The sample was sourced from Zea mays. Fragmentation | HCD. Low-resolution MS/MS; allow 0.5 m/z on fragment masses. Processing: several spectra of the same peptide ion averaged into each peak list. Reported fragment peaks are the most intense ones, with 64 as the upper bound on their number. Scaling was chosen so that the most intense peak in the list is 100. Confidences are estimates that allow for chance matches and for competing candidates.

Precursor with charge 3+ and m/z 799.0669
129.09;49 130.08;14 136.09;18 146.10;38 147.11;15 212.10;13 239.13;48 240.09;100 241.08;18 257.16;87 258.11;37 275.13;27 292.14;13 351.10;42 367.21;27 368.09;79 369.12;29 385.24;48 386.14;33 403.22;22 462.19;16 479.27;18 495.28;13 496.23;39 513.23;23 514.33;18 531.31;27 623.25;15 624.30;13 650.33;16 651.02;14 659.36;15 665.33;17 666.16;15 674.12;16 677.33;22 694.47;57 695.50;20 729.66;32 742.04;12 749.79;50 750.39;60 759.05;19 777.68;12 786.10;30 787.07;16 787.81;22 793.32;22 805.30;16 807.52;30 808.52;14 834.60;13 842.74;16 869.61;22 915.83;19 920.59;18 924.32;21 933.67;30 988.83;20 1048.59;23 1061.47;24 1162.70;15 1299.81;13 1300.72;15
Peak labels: 147.11 = y1 +K; 275.13 = y2 +Q; 403.22 = y3 +Q; 531.31 = y4 +Q; 694.47 = y5 +Y; 807.52 = y6 +I; 920.59 = y7 +L; 1048.59 = y8 +Q; 1162.70 = y9 +N; 1299.81 = y10 +H; 650.33 = y10++; 749.79 = y12++ +QA; 257.16 = b2 +QQ; 385.24 = b3 +Q; 513.23 = b4 +Q; 129.09 = y1-H2O; 239.13 = b2-H2O; 240.09 = b2-NH3; 367.21 = b3-H2O; 495.28 = b4-H2O; 496.23 = b4-NH3; 623.25 = b5-H2O; 786.10 = b13-H2O++; 677.33 = y5-NH3 or y11-NH3++; 793.32 = precursor-H2O+++; 136.09 = Y immonium; 695.50 = y5 isotope; 808.52 = y6 isotope
Match: QQQQQQQQAHNQLIYQQQK, probability 99%
Modifications: none; Formula: C100H159N35O34; Explained intensity: 52%; Stretches of unproven order: Q8-A9